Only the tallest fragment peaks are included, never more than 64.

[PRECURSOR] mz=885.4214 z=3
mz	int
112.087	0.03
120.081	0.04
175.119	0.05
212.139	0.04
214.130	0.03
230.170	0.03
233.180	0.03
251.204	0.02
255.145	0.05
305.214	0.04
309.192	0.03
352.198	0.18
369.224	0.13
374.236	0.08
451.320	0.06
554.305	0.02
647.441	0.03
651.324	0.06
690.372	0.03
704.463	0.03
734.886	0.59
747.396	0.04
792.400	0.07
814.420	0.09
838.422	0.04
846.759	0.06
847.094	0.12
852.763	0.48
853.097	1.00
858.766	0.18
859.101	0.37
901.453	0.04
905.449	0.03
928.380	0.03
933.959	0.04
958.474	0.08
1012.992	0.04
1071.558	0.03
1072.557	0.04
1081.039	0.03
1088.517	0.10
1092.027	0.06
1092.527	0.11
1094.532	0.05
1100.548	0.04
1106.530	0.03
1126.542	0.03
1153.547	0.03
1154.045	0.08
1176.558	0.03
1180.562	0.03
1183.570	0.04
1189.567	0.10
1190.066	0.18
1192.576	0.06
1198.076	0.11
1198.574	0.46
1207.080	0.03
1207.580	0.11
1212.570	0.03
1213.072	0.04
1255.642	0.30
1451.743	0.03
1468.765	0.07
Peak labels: y1 (175.119), y3 (369.224), y5 (554.305), y7 (814.420), y8 (901.453), y9 (958.474), y10 (1071.558), y12 (1255.642), y14 (1468.765), y14^2 (734.886), y15^2 (792.400), y17^2 (905.449), y18^2 (933.959), y20^2 (1012.992), y22^2 (1092.027), y2-NH3 (255.145), y3-NH3 (352.198), y14-NH3 (1451.743), b5-H3PO4 (690.372), b6-H3PO4 (747.396), b9-H3PO4 (1088.517), b11-H3PO4^2 (651.324), b20-H3PO4^2 (1094.532), precursor-H3PO4^3 (852.763), internal GR (214.130), imm R-NH3 (112.087), whole tag (305.214), precursor-H3PO4^3+i (853.097), y10+i (1072.557), y22^2+i (1092.527)
Call: [+304.2071]-S[+79.9663]GTGTGPEDGRPSLGSPYGQPPR
Certainty: fairly high, 90%
Close rivals: [+304.2071]-SGT[+79.9663]GTGPEDGRPSLGSPYGQPPR [very low, 5%]
Calculated monoisotopic mass: 2653.2458 Da; Precursor mass error: -1.3 ppm; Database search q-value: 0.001; Species: Homo sapiens; Specificity: one end was not made by the enzyme; Residues the ladder does not order: G2-T3, G4-T5, P7-E8, G10-R11, P12-S13, P17-Y18, G19-Q20

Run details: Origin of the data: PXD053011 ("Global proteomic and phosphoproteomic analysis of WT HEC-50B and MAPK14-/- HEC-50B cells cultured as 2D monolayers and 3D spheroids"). Species sampled: Homo sapiens. Proteolytic enzyme: trypsin. For these measurements the instrument was Orbitrap Exploris 480 and fragmentation was done by HCD.